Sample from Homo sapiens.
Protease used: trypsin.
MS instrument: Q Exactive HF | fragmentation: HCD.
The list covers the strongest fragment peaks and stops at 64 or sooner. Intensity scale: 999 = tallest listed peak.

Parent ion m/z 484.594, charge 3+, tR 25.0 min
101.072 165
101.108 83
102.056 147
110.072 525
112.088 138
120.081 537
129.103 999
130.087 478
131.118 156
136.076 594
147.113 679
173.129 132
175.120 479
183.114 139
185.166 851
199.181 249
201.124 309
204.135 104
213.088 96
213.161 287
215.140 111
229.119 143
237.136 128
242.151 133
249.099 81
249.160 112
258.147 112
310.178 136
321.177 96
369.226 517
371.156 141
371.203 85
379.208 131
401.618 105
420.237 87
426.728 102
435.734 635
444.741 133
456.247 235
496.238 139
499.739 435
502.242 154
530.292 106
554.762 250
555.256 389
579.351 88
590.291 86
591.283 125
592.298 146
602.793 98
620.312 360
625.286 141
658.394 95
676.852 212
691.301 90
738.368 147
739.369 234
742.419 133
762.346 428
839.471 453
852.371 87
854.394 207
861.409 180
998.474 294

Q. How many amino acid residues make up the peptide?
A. 12 residues in total.

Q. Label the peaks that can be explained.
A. 147.11 y1 +K, 496.24 y4 +GYE, 625.29 y5 +E, 762.35 y6 +H, 861.41 y7 +V, 998.47 y8 +H, 499.74 y8++, 620.31 y10++ +LQ, 676.85 y11++ +L, 213.16 b2 +VL, 129.10 y1-H2O, 130.09 y1-NH3, 258.15 y2-H2O, 554.76 y9-H2O++, 555.26 y9-NH3++, 185.17 a2, 237.14 internal HV, 242.15 internal LQ, 379.21 internal LQH, 101.07 Imm-Q, 101.11 Imm-K, 102.06 Imm-E, 110.07 Imm-H, 136.08 Imm-Y

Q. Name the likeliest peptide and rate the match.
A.
1. VLLQHVHEGYEK: 99%
Likely also present: KPYGVLYK [z=2] - 310.18 y2, 579.35 y5, 658.39 b6, 742.42 y6, 839.47 y7